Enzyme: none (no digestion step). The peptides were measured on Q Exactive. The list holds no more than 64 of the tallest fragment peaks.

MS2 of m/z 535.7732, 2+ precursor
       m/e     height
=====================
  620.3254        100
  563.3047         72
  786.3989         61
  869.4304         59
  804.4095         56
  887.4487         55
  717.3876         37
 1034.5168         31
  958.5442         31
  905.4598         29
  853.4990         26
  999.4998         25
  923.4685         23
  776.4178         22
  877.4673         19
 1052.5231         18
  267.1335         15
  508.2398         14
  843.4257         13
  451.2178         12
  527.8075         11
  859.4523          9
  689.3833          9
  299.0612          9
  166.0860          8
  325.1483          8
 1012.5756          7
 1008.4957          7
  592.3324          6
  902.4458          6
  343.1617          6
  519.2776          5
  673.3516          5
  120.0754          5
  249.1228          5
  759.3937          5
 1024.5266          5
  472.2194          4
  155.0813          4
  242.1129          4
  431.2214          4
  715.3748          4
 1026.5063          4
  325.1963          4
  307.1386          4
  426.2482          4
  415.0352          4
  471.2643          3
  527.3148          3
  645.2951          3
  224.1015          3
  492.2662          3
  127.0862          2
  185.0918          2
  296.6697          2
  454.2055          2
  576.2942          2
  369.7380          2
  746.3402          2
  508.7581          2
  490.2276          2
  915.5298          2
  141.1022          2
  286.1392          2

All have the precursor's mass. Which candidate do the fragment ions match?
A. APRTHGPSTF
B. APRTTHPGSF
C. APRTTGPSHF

Choose A, APRTHGPSTF.

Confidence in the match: high, 99%
Annotated peaks:
ion	m/z
int(GP-28)	127.0862
a2	141.1022
int(GP)	155.0813
y1	166.0860
int(PS)	185.0918
int(GPS-18)	224.1015
int(GPS)	242.1129
y2-18	249.1228
y2	267.1335
int(PST)	286.1392
b3	325.1963
int(GPST)	343.1617
b4	426.2482
y4	451.2178
y5-18	490.2276
int(PRTH)	492.2662
y5	508.2398
b5	563.3047
a6	592.3324
b6	620.3254
y6	645.2951
y7	746.3402
a8	776.4178
b8-18	786.3989
b8	804.4095
a9	877.4673
b9-18	887.4487
y8	902.4458
b9	905.4598
y9	999.4998